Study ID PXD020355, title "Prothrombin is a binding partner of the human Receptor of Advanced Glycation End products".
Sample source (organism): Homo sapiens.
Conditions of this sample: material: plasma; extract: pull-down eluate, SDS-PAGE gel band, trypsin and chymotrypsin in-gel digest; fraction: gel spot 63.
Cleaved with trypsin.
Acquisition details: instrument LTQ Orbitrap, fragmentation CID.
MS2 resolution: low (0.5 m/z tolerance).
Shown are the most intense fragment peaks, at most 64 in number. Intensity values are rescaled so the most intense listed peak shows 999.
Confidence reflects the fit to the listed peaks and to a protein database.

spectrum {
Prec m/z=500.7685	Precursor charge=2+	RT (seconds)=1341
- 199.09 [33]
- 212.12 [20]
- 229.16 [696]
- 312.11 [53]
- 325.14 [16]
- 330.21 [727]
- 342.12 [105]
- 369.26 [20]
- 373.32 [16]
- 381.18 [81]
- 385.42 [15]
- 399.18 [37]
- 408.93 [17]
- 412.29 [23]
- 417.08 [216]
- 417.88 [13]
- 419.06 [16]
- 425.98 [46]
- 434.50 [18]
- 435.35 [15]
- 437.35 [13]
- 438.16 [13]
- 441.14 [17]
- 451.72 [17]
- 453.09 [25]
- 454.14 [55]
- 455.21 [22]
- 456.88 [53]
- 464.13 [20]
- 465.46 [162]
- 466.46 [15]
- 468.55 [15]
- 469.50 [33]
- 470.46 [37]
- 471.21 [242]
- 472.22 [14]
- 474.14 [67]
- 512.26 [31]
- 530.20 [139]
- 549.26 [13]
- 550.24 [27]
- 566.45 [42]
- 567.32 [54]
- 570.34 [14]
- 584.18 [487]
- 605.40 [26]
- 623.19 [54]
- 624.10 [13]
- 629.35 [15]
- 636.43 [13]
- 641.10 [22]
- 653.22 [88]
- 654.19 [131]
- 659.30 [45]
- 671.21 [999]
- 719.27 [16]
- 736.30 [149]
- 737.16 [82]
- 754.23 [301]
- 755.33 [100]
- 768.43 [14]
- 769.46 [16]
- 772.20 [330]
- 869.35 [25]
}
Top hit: NNLELSTPL (very strong)
PTMs: none | Chemical formula: C43H73N11O16 | Monoisotopic mass: 999.5237 Da | Error: -1.2 ppm | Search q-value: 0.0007 | Organism: Homo sapiens | Precursor neutral mass: 999.522 Da | Order taken from the database: N1-L3, T7-L9
Peak assignments:
* 671.21 = b6+
* 330.21 = y3+
* 229.16 = y2+ or b2+
* 584.18 = b5+
* 772.20 = y7+ or b7+
* 754.23 = b7-H2O+
* 471.21 = b4+
* 417.08 = y4+
* 530.20 = y5+
* 654.19 = b6-NH3+
* 342.12 = b3+
* 653.22 = b6-H2O+
* 454.14 = b4-NH3+
* 567.32 = b5-NH3+
* 312.11 = y3-H2O+
* 659.30 = y6+
* 399.18 = y4-H2O+
* 512.26 = y5-H2O+
* 453.09 = b4-H2O+
* 455.21 = b4-NH3+ isotope
* 472.22 = b4+ isotope